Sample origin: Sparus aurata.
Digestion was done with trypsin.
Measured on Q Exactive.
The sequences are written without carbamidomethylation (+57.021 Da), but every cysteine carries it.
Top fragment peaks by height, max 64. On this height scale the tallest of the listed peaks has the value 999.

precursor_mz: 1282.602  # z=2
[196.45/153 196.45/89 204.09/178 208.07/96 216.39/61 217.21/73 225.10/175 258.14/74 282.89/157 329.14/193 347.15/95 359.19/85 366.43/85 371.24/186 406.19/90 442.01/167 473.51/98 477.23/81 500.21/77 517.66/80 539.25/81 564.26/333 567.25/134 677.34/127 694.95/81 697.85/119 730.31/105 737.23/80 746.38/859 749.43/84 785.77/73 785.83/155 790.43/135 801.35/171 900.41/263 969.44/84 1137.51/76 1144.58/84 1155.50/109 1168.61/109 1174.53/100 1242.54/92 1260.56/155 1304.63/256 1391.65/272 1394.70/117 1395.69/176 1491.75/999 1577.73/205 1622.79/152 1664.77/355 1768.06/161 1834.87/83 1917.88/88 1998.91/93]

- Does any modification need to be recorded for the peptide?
  Yes, deamidation on N3.

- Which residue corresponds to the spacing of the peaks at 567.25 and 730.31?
  gap=163.06; residue=tyrosine (Y); residue mass=163.06

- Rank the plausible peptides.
  SHN(+0.98)GGIYAVSWSPDSSQLISASGDK
Assignment confidence: probable, 90%

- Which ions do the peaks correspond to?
  y4 406.19
y5 477.23
y6 564.26
y7 677.34
y8 790.43
y13 1304.63
y14 1391.65
y15 1577.73
y16 1664.77
y18 1834.87
b2 225.10
b6 567.25
b7 730.31
b8 801.35
b9 900.41
b12 1260.56
b10-H2O 969.44
b12-H2O 1242.54
a6 539.25
AVS internal 258.14
ISAS internal 359.19

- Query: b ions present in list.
  b2, b6, b7, b8, b9 and b12.